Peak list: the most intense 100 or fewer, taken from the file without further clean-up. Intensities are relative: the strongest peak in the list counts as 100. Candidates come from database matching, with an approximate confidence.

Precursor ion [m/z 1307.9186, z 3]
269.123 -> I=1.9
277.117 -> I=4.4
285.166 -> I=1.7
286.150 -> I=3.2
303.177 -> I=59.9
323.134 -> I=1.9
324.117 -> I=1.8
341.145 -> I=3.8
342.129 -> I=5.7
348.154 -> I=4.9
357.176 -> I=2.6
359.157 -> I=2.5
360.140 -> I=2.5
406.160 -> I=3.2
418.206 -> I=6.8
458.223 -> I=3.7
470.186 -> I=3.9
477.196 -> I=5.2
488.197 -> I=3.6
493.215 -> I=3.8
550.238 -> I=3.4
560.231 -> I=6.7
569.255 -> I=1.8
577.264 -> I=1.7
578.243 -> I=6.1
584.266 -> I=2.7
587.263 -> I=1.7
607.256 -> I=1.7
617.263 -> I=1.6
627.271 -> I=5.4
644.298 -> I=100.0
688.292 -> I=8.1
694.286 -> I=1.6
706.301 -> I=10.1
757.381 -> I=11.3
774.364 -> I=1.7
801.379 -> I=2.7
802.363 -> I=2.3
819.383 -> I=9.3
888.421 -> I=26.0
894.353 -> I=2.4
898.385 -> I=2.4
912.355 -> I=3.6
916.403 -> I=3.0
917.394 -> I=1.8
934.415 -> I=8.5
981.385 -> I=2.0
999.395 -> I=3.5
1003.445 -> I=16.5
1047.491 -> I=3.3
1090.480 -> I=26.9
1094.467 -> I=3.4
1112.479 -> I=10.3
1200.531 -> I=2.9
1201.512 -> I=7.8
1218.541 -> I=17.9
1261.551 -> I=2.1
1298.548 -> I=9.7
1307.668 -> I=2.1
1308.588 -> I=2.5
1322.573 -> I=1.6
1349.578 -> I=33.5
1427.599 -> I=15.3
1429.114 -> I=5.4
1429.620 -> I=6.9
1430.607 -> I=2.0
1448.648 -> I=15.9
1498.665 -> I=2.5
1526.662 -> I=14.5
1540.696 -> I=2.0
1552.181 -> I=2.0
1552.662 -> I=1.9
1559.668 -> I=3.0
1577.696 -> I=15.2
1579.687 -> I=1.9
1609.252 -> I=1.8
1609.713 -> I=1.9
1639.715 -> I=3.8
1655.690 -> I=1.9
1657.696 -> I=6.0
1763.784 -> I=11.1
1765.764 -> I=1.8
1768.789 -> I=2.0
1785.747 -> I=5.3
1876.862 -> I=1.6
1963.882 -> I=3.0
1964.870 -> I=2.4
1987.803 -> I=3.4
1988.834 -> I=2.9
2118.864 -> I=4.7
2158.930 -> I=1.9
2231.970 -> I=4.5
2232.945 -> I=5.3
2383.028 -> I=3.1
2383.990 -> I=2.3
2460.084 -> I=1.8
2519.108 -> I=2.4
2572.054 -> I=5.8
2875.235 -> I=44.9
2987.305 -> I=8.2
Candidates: {"AFEETQIDIPGGGSHGGSSMSLWEVMQSDMIPEDQR": "99%"}
Modified residues: none; Calculated mass: 3920.7292 Da; Mass error: +1.2 ppm; Intensity explained: 77%; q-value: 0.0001; Protein match: Plectin (Plec, P30427); Protein positions: 3706-3741; Species: Rattus norvegicus; Order not shown by the fragments: A1-E3, P10-H15, G16-M20, P32-E33, Q35-R36
Interpreted peaks:
mz,ion
644.298,y5
303.177,y2
2875.235,y27
1349.578,y11
1090.480,y9
888.421,y7
1218.541,y10
1003.445,y8
1448.648,y12
1577.696,y13
757.381,y6
1763.784,y14
706.301,b6
819.383,b7
934.415,b8
688.292,b6-H2O
1201.512,y10-NH3
1429.620,y27-H2O 2+ iso1
418.206,y3
560.231,b5-H2O
578.243,b5
342.129,int(PED)
1429.114,y27-H2O 2+
627.271,y5-NH3
477.196,b4
348.154,b3
277.117,int(FE)
470.186,int(PEDQ)
493.215,int(PGGGSH)
341.145,int(ETQ-H2O)
1639.715,b31 2+
458.223,int(TQID)
488.197,int(EETQ)
1047.491,b9
286.150,y2-NH3
406.160,int(FEE)
2383.028,y21
1963.882,y16
1559.668,y13-H2O
916.403,b8-H2O
1200.531,y10-H2O
801.379,b7-H2O
357.176,int(QID)
359.157,int(ETQ)
360.140,int(EET)
1964.870,y16 iso1
802.363,b7-NH3
1552.181,y29 2+
269.123,int(PGGG)
1579.687,b16-NH3
324.117,int(PED-H2O)
917.394,b8-NH3
285.166,y2-H2O
1876.862,y15

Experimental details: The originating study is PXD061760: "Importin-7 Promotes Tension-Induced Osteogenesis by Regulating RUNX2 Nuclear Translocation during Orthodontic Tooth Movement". Organism of origin: Rattus norvegicus. Experimental condition: material: bone marrow mesenchymal stem cells (lysate); pull-down: anti-IPO7 antibody; extract: immunoprecipitate. The sample was digested using trypsin. Source instrument: Q Exactive. Charge deconvolution was applied to those fragments whose charge was readable.